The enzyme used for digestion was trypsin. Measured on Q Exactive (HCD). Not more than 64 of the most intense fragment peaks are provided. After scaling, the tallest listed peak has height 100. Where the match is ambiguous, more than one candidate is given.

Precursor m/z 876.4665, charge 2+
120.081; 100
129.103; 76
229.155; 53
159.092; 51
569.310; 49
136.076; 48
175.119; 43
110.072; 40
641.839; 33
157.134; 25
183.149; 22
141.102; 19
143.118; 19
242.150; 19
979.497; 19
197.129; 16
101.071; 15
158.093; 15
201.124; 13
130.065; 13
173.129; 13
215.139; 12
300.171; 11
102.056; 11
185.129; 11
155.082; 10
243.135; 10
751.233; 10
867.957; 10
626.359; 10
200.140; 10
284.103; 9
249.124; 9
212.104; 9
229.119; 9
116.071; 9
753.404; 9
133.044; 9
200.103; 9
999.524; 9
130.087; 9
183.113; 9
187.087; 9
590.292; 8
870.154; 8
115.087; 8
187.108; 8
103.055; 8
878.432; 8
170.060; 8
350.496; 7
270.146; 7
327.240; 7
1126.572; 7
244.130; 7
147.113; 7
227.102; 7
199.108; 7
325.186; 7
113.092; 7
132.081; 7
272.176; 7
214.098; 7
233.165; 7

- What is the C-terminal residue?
  R (arginine).

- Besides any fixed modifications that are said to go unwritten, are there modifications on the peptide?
  No reportable modification.

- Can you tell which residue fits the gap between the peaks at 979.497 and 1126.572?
  Gap of 147.075 observed, consistent with residue mass 147.068 for phenylalanine (F).

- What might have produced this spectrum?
  ALGIDRFPELNFGFR
Confidence: almost certain

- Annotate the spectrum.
  imm(E) (102.06), imm(F) (120.08), a2 (157.13), y1-NH3 (158.09), y1 (175.12), b2 (185.13), b3 (242.15), b6 (626.36), y10++ (641.84), y6 (753.40), precursor-NH3++ (867.96), y8 (979.50), b9 (999.52), y9 (1126.57)

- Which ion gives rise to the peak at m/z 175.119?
  m/z 175.119 is identified as y1, representing the last residue (R), charge 1+.

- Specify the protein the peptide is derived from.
  Carboxylesterase type B domain-containing protein (BOX15_Mlig018316g3, A0A267G2Z9), residues 3375 to 3389 (other genes whose proteins hold it: 3).